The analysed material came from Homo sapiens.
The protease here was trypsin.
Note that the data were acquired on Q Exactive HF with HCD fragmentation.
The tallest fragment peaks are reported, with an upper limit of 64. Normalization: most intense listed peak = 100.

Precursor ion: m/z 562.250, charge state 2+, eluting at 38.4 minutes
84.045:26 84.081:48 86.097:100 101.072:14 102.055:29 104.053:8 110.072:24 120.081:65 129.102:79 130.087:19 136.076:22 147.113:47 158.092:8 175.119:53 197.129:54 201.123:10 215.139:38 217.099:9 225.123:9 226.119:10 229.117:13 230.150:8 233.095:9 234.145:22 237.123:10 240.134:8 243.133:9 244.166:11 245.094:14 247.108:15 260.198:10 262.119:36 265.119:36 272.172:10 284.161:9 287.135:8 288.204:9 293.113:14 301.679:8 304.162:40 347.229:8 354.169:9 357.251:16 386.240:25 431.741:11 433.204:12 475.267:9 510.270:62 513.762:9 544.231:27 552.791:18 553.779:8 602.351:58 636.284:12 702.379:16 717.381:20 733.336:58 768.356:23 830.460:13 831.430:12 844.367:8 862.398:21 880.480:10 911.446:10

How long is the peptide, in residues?
The peptide is 10 residues long.

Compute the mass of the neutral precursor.
It is 1122.485 Da, since (m/z − 1.00728) × 2 gives that value.

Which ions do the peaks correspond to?
147.113 y1+ +K; 234.145 y2+ +S; 636.284 y6+; 733.336 y7+ +P; 262.119 b2+ +FN; 129.102 y1-H2O+; 130.087 y1-NH3+; 844.367 y8-H2O+; 245.094 b2-NH3+; 84.045 imm(E-H2O); 84.081 imm(K-NH3); 102.055 imm(E); 120.081 imm(F)

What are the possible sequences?
FNEPSAEDSK
Estimated confidence: 99%

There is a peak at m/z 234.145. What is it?
Peak m/z 234.145 -> y2+: the last 2 residues (SK), charge 1+.